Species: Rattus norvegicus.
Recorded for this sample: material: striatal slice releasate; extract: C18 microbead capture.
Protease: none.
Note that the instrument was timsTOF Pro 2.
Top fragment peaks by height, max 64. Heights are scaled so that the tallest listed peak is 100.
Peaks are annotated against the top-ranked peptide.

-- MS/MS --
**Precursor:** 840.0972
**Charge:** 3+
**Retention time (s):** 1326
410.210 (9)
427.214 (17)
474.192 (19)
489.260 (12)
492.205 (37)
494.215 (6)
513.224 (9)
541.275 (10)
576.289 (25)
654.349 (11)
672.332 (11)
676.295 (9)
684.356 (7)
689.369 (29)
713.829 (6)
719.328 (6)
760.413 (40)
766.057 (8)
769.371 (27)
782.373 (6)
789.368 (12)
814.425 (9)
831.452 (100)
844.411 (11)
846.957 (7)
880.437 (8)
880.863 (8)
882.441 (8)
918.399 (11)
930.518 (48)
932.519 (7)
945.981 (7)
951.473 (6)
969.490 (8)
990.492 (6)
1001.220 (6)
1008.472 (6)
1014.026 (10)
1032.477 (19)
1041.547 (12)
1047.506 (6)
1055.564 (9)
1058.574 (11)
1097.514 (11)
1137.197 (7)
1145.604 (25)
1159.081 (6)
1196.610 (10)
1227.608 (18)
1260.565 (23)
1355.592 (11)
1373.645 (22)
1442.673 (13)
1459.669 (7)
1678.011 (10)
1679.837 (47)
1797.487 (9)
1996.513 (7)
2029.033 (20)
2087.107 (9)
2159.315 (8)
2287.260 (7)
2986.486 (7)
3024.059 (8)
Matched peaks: 489.260 [y4+]; 576.289 [y5+]; 689.369 [y6+]; 760.413 [y7+]; 831.452 [y8+]; 930.518 [y9+]; 1058.574 [y10+]; 1145.604 [y11+]; 1014.026 [y19++]; 492.205 [b5+]; 676.295 [b7+]; 789.368 [b8+]; 918.399 [b9+]; 1032.477 [b10+]; 1260.565 [b12+]; 1373.645 [b13+]; 672.332 [y6-NH3+]; 814.425 [y8-NH3+]; 1041.547 [y10-NH3+]; 474.192 [b5-H2O+]; 1442.673 [b14-H2O+]; 427.214 [internal PSLE]
Candidate: SGSLM[Oxidation]PSLENLDLSQVAAISNDLK
Chance of being right: 99%
Runners-up: none
Calculated monoisotopic mass: 2517.2632 Da
Precursor error: +2.6 ppm
Explained intensity: 56%
Backbone bonds with an ion: 14 of 23
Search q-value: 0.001
From protein: Neurofilament light polypeptide (Nefl, P19527)
Neutral mass: 2517.270 Da
Order taken from the database: S1-M5, P6-S7, L11-D12, N21-K24